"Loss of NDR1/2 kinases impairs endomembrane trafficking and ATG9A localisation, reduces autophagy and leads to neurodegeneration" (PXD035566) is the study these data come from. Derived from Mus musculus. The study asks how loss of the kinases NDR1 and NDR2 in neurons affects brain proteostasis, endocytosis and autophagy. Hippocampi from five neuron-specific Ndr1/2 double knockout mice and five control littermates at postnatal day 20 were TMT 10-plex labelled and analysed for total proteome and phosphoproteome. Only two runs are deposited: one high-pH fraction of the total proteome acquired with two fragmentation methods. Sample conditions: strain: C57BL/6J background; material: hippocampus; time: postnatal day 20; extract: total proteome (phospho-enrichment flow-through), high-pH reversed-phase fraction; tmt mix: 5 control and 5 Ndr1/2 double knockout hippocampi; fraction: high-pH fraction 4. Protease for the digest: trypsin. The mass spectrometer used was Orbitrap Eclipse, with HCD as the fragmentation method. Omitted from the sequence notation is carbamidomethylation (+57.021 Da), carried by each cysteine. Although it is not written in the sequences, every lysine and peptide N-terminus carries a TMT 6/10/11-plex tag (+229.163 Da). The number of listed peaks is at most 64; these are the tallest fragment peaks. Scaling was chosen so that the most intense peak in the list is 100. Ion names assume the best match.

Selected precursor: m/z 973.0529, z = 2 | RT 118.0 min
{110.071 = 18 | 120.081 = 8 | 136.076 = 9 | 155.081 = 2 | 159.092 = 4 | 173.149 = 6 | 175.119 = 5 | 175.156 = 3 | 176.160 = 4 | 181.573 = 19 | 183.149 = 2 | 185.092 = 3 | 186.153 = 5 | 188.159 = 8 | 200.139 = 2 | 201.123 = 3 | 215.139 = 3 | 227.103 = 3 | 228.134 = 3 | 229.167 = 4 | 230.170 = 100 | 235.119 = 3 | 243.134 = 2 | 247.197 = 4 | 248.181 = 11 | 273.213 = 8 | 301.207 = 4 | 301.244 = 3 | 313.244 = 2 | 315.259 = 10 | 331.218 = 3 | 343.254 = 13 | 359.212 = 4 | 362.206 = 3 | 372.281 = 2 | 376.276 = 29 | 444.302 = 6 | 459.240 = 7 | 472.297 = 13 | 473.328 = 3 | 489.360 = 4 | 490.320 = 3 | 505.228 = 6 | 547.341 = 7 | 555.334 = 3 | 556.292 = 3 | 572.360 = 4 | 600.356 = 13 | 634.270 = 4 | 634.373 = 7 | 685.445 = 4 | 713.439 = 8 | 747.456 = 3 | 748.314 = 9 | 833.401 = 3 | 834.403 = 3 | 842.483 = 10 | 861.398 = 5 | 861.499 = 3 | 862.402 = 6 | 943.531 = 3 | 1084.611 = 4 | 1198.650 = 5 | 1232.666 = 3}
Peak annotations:
ion	m/z
y1 +K	376.276
y2 +N	490.320
y3 +G	547.341
y4 +S	634.373
y5 +L	747.456
y6 +N	861.499
y9 +EEL	1232.666
b1 +L	343.254
b2 +E	472.297
b3 +Q	600.356
b4 +L	713.439
b5 +E	842.483
b7 +EL	1084.611
b8 +N	1198.650
a1	315.259
a2	444.302
a3	572.360
a4	685.445
cleaved tag	230.170
Leading candidate: LEQLEELNLSGNK
Confidence in the match: firm, 99%
Formula: C79[13C]8H147N19[15N]2O28; Monoisotopic mass: 1944.0934 Da; Error: -1.1 ppm; Backbone bonds with an ion: 11 of 12; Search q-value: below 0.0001; Protein match: PH domain leucine-rich repeat-containing protein phosphatase 2 (Phlpp2, Q8BXA7); Position in protein: 664-676; Taxon: Mus musculus; Measured neutral mass: 1944.091 Da; Stretches of unproven order: E6-L7